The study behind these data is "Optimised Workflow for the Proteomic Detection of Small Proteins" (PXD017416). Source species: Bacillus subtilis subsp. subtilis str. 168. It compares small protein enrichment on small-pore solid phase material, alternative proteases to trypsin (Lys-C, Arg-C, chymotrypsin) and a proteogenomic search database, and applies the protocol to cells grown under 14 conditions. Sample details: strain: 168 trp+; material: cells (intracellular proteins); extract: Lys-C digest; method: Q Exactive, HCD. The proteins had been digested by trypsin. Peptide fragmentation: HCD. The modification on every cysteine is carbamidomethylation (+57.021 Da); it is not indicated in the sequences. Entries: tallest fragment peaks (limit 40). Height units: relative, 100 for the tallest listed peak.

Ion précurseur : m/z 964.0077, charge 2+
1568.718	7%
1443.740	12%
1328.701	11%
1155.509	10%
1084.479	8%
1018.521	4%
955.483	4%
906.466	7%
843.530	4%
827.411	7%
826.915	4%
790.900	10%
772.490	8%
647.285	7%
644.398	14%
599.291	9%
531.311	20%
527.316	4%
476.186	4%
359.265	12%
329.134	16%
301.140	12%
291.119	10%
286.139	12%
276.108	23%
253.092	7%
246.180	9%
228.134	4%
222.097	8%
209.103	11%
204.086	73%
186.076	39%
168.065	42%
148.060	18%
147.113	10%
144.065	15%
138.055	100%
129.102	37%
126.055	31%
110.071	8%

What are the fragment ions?
y1 (147.113) | y2 (246.180) | y3 (359.265) | y5 (531.311) | y6 (644.398) | y7 (772.490) | y8 (843.530) | y12 (1328.701) | y13 (1443.740) | y14++ (790.900) | b5 (599.291) | b9 (1084.479) | b10 (1155.509) | b14 (1568.718) | y1-H2O (129.102) | prec-NH3++ (955.483) | internal IGD (286.139) | H immonium (110.071)

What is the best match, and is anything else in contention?
FKAHDENNQAKIGDIVK
How sure: confident

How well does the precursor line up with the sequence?
Compared with the calculated m/z (964.0052), the error amounts to +2.6 ppm.

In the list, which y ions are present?
y1, y2, y3, y5, y6, y7, y8, y12, y13 and y14.

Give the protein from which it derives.
Small ribosomal subunit protein uS17 (rpsQ, P12874), residues 46 to 62.

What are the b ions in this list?
b5, b9, b10 and b14.